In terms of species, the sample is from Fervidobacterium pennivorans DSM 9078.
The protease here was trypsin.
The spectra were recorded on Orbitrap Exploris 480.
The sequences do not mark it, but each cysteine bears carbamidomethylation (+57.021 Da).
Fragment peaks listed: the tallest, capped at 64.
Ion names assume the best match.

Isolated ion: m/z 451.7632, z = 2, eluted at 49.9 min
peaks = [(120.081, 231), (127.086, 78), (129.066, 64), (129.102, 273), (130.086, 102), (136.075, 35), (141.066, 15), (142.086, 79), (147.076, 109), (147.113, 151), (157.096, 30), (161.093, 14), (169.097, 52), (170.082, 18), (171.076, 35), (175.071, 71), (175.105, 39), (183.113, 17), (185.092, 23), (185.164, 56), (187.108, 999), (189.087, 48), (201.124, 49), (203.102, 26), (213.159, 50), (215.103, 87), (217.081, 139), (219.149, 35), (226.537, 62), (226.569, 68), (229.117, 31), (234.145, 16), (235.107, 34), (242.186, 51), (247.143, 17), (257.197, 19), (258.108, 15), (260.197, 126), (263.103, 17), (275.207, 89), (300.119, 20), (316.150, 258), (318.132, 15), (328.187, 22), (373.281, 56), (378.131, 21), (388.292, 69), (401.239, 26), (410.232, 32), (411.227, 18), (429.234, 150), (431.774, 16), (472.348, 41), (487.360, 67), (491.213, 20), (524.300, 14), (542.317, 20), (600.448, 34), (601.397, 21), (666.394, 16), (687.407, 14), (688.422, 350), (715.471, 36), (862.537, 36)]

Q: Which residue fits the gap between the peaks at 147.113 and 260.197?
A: The difference is 113.084, which corresponds to leucine or isoleucine (L/I), residue mass 113.084.

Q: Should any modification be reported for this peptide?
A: No modifications to list.

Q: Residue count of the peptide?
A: 8 amino acid residues.

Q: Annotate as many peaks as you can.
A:
* 147.113 = y1
* 260.197 = y2
* 373.281 = y3
* 472.348 = y4
* 601.397 = y5
* 688.422 = y6
* 215.103 = b2
* 129.102 = y1-H2O
* 130.086 = y1-NH3
* 242.186 = y2-H2O
* 187.108 = a2
* 316.150 = VSE internal
* 429.234 = SEVI internal

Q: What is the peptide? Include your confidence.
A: {"DVSEVIIK": 0.99}

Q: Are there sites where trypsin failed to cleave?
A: Zero missed sites.

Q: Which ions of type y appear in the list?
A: y1, y2, y3, y4, y5 and y6.